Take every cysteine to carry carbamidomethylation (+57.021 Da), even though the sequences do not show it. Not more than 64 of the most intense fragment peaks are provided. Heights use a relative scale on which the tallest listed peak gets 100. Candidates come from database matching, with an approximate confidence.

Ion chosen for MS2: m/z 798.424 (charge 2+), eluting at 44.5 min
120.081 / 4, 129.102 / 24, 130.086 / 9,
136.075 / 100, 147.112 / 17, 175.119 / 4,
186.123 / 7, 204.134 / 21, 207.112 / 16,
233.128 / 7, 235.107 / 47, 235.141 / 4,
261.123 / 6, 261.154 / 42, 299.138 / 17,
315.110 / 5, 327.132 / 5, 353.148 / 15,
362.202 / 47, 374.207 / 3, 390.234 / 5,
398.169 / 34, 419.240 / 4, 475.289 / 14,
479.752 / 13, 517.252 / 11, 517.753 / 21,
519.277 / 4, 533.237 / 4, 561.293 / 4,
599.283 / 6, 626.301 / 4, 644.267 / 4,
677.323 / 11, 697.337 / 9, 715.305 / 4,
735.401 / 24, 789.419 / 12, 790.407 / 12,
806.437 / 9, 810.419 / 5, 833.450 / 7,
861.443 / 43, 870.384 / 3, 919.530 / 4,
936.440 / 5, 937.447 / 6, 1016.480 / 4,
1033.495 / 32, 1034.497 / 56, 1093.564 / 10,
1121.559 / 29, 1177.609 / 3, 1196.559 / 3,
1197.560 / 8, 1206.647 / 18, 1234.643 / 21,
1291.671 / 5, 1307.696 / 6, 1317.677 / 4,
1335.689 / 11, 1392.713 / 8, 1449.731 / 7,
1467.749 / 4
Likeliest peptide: VYREEIAPYLTGGK
ID confidence: confident
PTMs: none | Formula: C73H114N18O22 | Backbone bonds with an ion: 10 of 13 | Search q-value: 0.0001 | Stretches of unproven order: V1-R3
Marked peaks: 129.102 is y1-H2O | 130.086 is y1-NH3 | 136.075 is Imm-Y | 147.112 is y1 | 186.123 is y2-H2O | 204.134 is y2 | 233.128 is int PY-CO | 235.141 is a2 | 261.123 is int PY | 261.154 is y3 | 362.202 is y4 | 374.207 is int PYL | 419.240 is b3 | 475.289 is y5 | 479.752 is b8++ | 677.323 is b5 | 735.401 is y7 | 789.419 is precursor-H2O++ | 790.407 is b6 | 806.437 is y8 | 833.450 is a7 | 861.443 is b7 | 919.530 is y9 | 1093.564 is a9 | 1121.559 is b9 | 1177.609 is y11 | 1206.647 is a10 | 1234.643 is b10 | 1307.696 is a11 | 1317.677 is b11-H2O | 1335.689 is b11 | 1392.713 is b12 | 1449.731 is b13
Probable co-eluting peptide: YAYYPGCSLEATAK, 2+, precursor 797.37. Ions: 235.107 is b2 | 390.234 is y4 | 398.169 is b3 | 519.277 is y5 | 715.305 is b6 | 936.440 is y9 | 1033.495 is y10 | 1196.559 is y11

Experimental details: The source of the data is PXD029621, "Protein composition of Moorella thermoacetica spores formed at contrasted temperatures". The sample analysed here came from Moorella thermoacetica ATCC 39073. Spores lysed by bead beating, proteins given a short SDS-PAGE migration and in-gel trypsin digestion; nanoLC C18 75-min gradient on a Q Exactive Plus, data-dependent HCD, label-free spectral counting. Recorded for this sample: strain: ATCC 39073; material: spores; treatment: sporulation at 55 °C; medium: meat liver agar; extract: total spore protein extract. Proteolysis was carried out with trypsin. Which instrument and fragmentation? Exactive Plus and HCD.